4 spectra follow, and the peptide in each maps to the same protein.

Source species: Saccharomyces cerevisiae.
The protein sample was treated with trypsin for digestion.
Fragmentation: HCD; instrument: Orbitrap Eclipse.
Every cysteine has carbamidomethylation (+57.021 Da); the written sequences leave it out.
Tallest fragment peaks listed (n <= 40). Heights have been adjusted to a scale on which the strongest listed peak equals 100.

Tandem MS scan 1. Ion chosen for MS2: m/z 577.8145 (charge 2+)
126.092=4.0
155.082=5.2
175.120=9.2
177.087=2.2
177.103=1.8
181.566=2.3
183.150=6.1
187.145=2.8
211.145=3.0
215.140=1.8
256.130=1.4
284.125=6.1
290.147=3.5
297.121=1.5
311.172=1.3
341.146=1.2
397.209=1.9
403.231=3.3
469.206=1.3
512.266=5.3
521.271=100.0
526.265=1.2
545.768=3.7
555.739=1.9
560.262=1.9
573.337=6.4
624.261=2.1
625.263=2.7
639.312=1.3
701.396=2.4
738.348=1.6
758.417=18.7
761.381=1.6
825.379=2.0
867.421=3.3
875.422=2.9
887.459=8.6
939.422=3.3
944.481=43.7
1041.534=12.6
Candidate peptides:
  LPGEGQK[Acetyl]IDR, 0.99
Assignments:
| m/z | ion |
|---|---|
| 126.092 | Imm-K(ac)-NH3 |
| 155.082 | int. PG |
| 175.120 | y1 |
| 183.150 | a2 |
| 211.145 | b2 |
| 284.125 | int. PGE |
| 290.147 | y2 |
| 341.146 | int. PGEG |
| 397.209 | b4 |
| 403.231 | y3 |
| 469.206 | int. PGEGQ |
| 512.266 | y9-H2O(2+) |
| 521.271 | y9(2+) |
| 573.337 | y4 |
| 639.312 | int. PGEGQK[Acetyl] |
| 701.396 | y5 |
| 758.417 | y6 |
| 887.459 | y7 |
| 944.481 | y8 |
| 1041.534 | y9 |

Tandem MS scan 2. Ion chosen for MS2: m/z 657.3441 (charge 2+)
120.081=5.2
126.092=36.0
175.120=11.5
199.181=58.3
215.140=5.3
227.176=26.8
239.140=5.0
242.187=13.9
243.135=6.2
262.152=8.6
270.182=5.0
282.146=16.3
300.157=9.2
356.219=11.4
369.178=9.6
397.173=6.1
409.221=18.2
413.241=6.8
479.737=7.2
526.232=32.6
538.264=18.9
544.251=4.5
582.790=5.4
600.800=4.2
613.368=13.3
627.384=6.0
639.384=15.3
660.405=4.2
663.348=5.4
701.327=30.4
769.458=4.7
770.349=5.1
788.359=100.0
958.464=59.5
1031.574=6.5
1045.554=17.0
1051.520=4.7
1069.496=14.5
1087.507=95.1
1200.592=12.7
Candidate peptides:
  LLEK[Acetyl]SYEFSR, 0.99
Assignments:
| m/z | ion |
|---|---|
| 120.081 | Imm-F |
| 126.092 | Imm-K(ac)-NH3 |
| 175.120 | y1 |
| 199.181 | a2 |
| 215.140 | int. LE-CO |
| 227.176 | b2 |
| 243.135 | int. LE |
| 262.152 | y2 |
| 282.146 | int. EK[Acetyl]-H2O |
| 300.157 | int. EK[Acetyl] |
| 356.219 | b3 |
| 409.221 | y3 |
| 413.241 | int. LEK[Acetyl] |
| 479.737 | y7(2+) |
| 538.264 | y4 |
| 600.800 | y9(2+) |
| 701.327 | y5 |
| 770.349 | y6-H2O |
| 788.359 | y6 |
| 958.464 | y7 |
| 1069.496 | y8-H2O |
| 1087.507 | y8 |
| 1200.592 | y9 |

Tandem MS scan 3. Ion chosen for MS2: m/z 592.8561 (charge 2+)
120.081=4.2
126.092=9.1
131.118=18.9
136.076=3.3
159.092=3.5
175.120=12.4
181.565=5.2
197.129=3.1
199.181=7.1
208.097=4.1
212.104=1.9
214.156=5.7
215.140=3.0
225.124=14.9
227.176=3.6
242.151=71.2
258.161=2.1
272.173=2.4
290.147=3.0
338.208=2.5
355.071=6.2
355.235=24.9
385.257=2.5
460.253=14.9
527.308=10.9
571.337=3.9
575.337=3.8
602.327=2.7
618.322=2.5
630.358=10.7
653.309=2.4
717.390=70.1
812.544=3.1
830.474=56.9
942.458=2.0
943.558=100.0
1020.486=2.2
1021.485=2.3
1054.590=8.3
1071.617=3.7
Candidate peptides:
  LQLISK[Acetyl]GIDR, 0.99
Assignments:
| m/z | ion |
|---|---|
| 126.092 | Imm-K(ac)-NH3 |
| 175.120 | y1 |
| 199.181 | int. LI-CO |
| 214.156 | a2 |
| 225.124 | b2-NH3 |
| 227.176 | int. LI |
| 242.151 | b2 |
| 290.147 | y2 |
| 338.208 | b3-NH3 |
| 355.235 | b3 |
| 460.253 | y4 |
| 527.308 | y9-H2O(2+) |
| 630.358 | y5 |
| 717.390 | y6 |
| 830.474 | y7 |
| 943.558 | y8 |
| 1054.590 | y9-NH3 |
| 1071.617 | y9 |

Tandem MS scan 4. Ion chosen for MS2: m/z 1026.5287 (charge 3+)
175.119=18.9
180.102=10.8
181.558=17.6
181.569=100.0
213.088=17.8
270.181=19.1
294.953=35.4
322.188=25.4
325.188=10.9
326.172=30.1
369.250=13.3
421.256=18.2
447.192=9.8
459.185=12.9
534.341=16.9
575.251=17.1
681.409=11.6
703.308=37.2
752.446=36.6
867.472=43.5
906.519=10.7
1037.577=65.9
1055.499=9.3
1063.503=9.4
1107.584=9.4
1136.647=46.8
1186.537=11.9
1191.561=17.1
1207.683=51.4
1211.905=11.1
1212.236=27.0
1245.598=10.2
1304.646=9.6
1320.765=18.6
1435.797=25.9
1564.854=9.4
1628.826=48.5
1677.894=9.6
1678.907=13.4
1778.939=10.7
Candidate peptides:
  LM[Oxidation]DAQQPDSIAITNQDLAVK[Acetyl]DAFLVFR, 0.99
Assignments:
| m/z | ion |
|---|---|
| 175.119 | y1 |
| 213.088 | int. PD |
| 270.181 | int. VK[Acetyl] |
| 322.188 | y2 |
| 421.256 | y3 |
| 447.192 | b4 |
| 459.185 | int. TNQD |
| 534.341 | y4 |
| 575.251 | b5 |
| 681.409 | y5 |
| 703.308 | b6 |
| 752.446 | y6 |
| 867.472 | y7 |
| 1037.577 | y8 |
| 1136.647 | y9 |
| 1186.537 | b11 |
| 1207.683 | y10 |
| 1320.765 | y11 |
| 1435.797 | y12 |
| 1677.894 | y14 |
| 1678.907 | y14 iso1 |
| 1778.939 | y15 |

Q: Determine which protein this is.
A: ADP-ribosylation factor guanine nucleotide-exchange factor SEC7 (SEC7, P11075).